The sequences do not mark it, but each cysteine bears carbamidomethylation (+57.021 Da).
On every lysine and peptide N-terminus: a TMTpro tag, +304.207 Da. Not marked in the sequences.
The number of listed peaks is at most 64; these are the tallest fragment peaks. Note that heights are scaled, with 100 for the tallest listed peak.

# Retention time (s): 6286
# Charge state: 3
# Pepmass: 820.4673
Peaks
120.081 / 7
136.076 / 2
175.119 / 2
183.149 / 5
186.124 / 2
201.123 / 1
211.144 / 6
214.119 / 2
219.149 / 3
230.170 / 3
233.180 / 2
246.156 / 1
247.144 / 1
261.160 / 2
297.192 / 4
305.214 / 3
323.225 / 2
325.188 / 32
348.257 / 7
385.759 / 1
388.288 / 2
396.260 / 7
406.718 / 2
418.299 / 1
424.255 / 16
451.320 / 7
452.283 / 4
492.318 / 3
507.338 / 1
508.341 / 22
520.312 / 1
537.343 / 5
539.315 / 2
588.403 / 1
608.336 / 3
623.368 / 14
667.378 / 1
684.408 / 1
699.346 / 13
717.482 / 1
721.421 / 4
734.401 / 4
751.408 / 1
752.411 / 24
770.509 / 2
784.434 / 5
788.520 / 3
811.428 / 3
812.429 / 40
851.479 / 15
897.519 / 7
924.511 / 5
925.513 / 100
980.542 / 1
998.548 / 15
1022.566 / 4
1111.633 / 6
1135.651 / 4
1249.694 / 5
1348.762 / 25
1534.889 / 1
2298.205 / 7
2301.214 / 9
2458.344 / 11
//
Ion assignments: 120.081 = imm. F, 183.149 = IP-CO internal, 186.124 = NV-CO internal, 211.144 = IP internal, 214.119 = NV internal, 219.149 = FV-CO internal, 247.144 = FV internal, 261.160 = LF internal, 305.214 = intact tag, 325.188 = PLN internal, 424.255 = PLNV internal, 451.320 = y1, 452.283 = b1, 508.341 = y2, 537.343 = PLNVL internal, 539.315 = b2, 623.368 = y3, 684.408 = PLNVLF internal, 699.346 = b3, 734.401 = y4-H2O, 752.411 = y4, 784.434 = a4, 812.429 = b4, 851.479 = y5, 897.519 = a5, 925.513 = b5, 980.542 = y6-H2O, 998.548 = y6, 1022.566 = b6, 1111.633 = y7, 1135.651 = b7, 1249.694 = b8, 1348.762 = b9, 1534.889 = y11
ID: FSCLIPLNVLFVEDGK
Confidence in the match: 99%
PTMs: only the fixed ones; Theoretical neutral mass: 2458.3791 Da; Error: +0.4 ppm; Intensity explained: 81%; Bonds covered: 15 of 15; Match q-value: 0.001; From protein: AP-2 complex subunit beta (Ap2b1, P62944); Measured neutral mass: 2458.380 Da; Peptide ends: one end was not made by the enzyme; Order not shown by the fragments: none

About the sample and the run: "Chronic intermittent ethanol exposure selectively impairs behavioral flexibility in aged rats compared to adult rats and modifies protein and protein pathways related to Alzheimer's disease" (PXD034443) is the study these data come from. In terms of species, the sample is from Rattus norvegicus. The sample: material: hippocampus; time: aged (70 weeks old at start); tmt mix: ethanol gavage and water gavage rats; fraction: 22. Protein digestion was performed with trypsin. Data acquired on Q Exactive HF.